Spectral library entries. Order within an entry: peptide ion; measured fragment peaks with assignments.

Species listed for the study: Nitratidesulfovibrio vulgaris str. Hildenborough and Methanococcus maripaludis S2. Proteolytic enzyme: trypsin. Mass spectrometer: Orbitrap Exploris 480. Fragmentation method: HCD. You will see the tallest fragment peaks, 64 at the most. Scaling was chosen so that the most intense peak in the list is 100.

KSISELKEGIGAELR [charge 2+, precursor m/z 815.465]
110.0718 17
129.1026 100
136.0754 21
147.1136 19
173.1303 8 int. SI-CO
175.1195 34 y1
201.1246 9 int. SI
216.1350 8 b2
231.1228 10
235.1453 8
242.1867 8 int. LK
244.1313 8
288.2038 51 y2
315.2042 23
329.2216 14 b3
330.1691 8 int. ISE
416.2534 10 b4
488.2918 8 y4
527.2825 14 b5-H2O
543.3193 9 b10^2+
545.3015 59 b5
570.3242 12
592.2510 8
592.7488 8
630.3914 10
640.3634 13 b6-H2O
651.3638 22 y12^2+
658.3830 52 b6
707.8995 41 y13^2+
715.4104 77 y7
747.8831 12
748.3784 13
750.8505 9
751.4231 82 y14^2+
758.3851 8
770.4061 11
778.9237 10
779.4202 17
782.9197 9
783.9125 9
784.9270 9
786.4771 36 b7
787.4446 25
797.4386 27
798.4122 20
805.9293 17
806.4552 97 precursor-H2O^2+
844.4537 98 y8
845.4708 13
897.5100 15 b8-H2O
915.5170 26 b8
972.5473 98 b9
1085.6321 83 b10
1181.6073 10
1214.6724 29 y11
1215.6910 12
1234.5978 8
1301.7041 61 y12
1302.7258 19
1314.6101 9
1342.7198 26 b13
1364.6389 11
1414.8209 10 y13
1501.8152 18 y14
Posterior probability: 0.99

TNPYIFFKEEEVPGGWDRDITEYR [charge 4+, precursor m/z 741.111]
101.8312 3
113.0352 6
120.0810 2 imm(F)
129.0663 13
129.1026 7
136.0765 3 imm(Y)
171.0772 7
172.0731 3
175.1198 3 y1
181.0608 4
188.1034 7 a2
198.0886 2 b2-H2O
199.0720 6 b2-NH3
216.0988 33 b2
233.1294 21 int. PY-CO
261.1247 27 int. PY
261.1608 2 int. IF
276.1719 3 int. FK
338.1841 17 y2
374.2085 16 int. PYI
459.1900 3 b4-NH3
476.7476 5 y7^2+
488.9024 25 y12^3+
493.2824 4
521.2814 8 int. PYIF
555.2608 2
592.2902 3
615.3027 3
627.8262 3
640.3516 3
641.8218 3
655.8143 3 y10^2+
668.3451 6 int. PYIFF
681.3545 6 y5
684.3233 13 y11^2+
687.3414 5 y22^4+
687.5872 9 y22^4+ isotope
693.6764 5
724.3334 7 y12-NH3^2+
732.8495 100 y12^2+
743.0305 4
782.3832 13 y13^2+
783.3996 3
791.7150 16 y19^3+
792.3705 8
810.3809 2
829.4136 17 y20^3+
846.9024 14 y14^2+
883.7631 11 y21^3+
909.4460 4
911.4296 16 y15^2+
916.1140 46 y22^3+
925.4911 2
966.9442 4 y16-H2O^2+
975.9477 27 y16^2+
1022.5269 2
1040.0001 20 y17^2+
1113.5376 18 y18^2+
1127.5132 5
1183.5741 6
1187.0673 19 y19^2+
1205.0747 2
1243.6079 7 y20^2+
1282.6366 3
Posterior probability: 0.99

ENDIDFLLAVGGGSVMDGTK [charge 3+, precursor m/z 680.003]
100.9384 4
102.0557 4 a1
104.0537 6 imm(M)
110.0722 6
120.0812 23 imm(F)
129.1029 24 y1-H2O
136.0761 15
143.1183 8 int. AV-CO
147.1138 6 y1
157.0979 3 int. VG
159.0928 3
171.1143 4 int. AV
175.1208 3
185.1292 4 int. LA
186.0896 3
199.1821 4
201.1242 5
215.1409 4
221.1304 6
228.1353 3 int. AVG
242.1510 5
305.1823 11 y3
340.1654 3
341.1113 6 b3-H2O
359.1229 4 b3
376.1880 9 int. IDF
420.2115 10 y4
424.1991 4
426.2030 5 y9^2+
454.1964 6 b4-H2O
480.7405 6
489.2770 3 int. IDFL
502.2604 3
504.2441 5 y11^2+
516.2634 3
520.2273 3
533.2390 3 y5-H2O
551.2515 16 y5
569.2250 9 b5-H2O
587.2355 3 b5
650.3205 6 y6
716.2938 9 b6-H2O
717.2679 3
734.2952 13 b6
737.3603 7 y7
794.3768 13 y8
819.3965 4 a7
829.3662 8
830.3693 11 b7-NH3
831.3922 4
847.3881 28 b7
851.3972 30 y9
890.4130 6 y10-H2O
906.4488 3
908.4189 100 y10
918.4515 3
942.4756 3
943.4523 5 b8-NH3
960.4730 8 b8
989.4951 3
1007.4852 20 y11
1031.5161 9 b9
1078.5243 13 y12
1117.6162 4
Posterior probability: 0.99